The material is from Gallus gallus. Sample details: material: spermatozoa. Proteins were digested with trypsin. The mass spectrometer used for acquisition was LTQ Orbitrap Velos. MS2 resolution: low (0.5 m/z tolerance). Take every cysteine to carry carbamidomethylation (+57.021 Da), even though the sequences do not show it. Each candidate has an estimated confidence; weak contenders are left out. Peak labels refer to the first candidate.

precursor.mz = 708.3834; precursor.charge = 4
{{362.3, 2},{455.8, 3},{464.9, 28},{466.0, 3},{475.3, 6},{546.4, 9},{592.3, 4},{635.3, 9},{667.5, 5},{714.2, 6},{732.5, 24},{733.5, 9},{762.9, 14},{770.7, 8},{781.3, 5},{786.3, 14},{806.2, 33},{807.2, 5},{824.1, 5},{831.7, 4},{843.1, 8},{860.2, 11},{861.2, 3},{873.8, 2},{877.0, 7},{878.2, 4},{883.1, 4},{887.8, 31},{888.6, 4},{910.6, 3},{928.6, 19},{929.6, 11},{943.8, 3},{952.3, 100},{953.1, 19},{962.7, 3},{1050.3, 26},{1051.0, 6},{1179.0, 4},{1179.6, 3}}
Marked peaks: y4 = 362.3, y5 = 475.3, y6 = 546.4, y7 = 732.5, y8 = 831.7, y9 = 928.6, y9^2 = 464.9, b14^2 = 770.7, b15^2 = 806.2, b16^2 = 887.8, b17^2 = 952.3, b17^3 = 635.3, b19^2 = 1050.3, b20^3 = 762.9, b21^3 = 786.3, y9-18 = 910.6, y7 iso1 = 733.5, y9 iso1 = 929.6
Rank 1: AIADNVKDWSKVVLAYEPVWAIGTGK [90%]
Calculated mass: 2829.5065 Da
Intensity explained: 75%
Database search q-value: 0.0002
Protein: Triosephosphate isomerase (TPI1, P00940)
Location: 149-174
Order not shown by the fragments: A1-L14, G23-K26